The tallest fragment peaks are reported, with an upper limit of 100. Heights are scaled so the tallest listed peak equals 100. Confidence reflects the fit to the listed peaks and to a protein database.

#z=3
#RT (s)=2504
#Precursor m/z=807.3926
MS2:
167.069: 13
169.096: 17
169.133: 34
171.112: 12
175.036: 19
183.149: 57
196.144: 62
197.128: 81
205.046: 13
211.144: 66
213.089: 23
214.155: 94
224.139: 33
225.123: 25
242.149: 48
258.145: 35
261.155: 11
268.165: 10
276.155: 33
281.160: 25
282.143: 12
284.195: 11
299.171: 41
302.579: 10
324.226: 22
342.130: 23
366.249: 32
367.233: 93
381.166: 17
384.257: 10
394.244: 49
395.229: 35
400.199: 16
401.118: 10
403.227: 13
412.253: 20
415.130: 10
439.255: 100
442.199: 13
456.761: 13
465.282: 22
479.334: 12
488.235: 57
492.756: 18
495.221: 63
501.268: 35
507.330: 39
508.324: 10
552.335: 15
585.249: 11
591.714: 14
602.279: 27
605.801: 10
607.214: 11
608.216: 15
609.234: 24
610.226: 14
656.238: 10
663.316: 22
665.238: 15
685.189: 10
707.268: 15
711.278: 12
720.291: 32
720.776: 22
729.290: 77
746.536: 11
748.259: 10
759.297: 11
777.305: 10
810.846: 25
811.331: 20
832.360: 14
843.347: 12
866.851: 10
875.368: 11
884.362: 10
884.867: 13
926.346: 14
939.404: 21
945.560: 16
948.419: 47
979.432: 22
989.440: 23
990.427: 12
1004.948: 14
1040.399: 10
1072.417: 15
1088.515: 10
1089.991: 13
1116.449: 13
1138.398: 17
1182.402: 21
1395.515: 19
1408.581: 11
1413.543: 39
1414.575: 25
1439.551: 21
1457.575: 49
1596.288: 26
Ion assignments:
- y2, 276.155
- y4, 488.235
- y5, 602.279
- y7, 832.360
- y8, 979.432
- y12, 1457.575
- y12(2+), 729.290
- y14(2+), 843.347
- y16(2+), 948.419
- y17(2+), 1004.948
- y19(2+), 1089.991
- b2, 242.149
- b3, 299.171
- b4, 412.253
- y2-H2O, 258.145
- y5-NH3, 585.249
- y12-H2O, 1439.551
- y12-H2O(2+), 720.291
- y12-NH3(2+), 720.776
- y16-H2O(2+), 939.404
- b2-H2O, 224.139
- b2-NH3, 225.123
- b3-H2O, 281.160
- b3-NH3, 282.143
- b4-H2O, 394.244
- b4-NH3, 395.229
- b5-H2O, 507.330
- b9-H2O, 945.560
- a2, 214.155
- a4, 384.257
- int(LGI), 284.195
- int(IIP), 324.226
- int(DPE), 342.130
- int(PLLD), 439.255
Candidates, best first:
  QLGIIPLLDPEDVFTENPDEK and a calcium ion in place of two protons (+37.947 Da), position not fixed by the fragments, very likely
Observed mass: 2419.156 Da

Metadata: For digestion, trypsin was used. MS2 spectra: HCD, acquired on Q Exactive HF.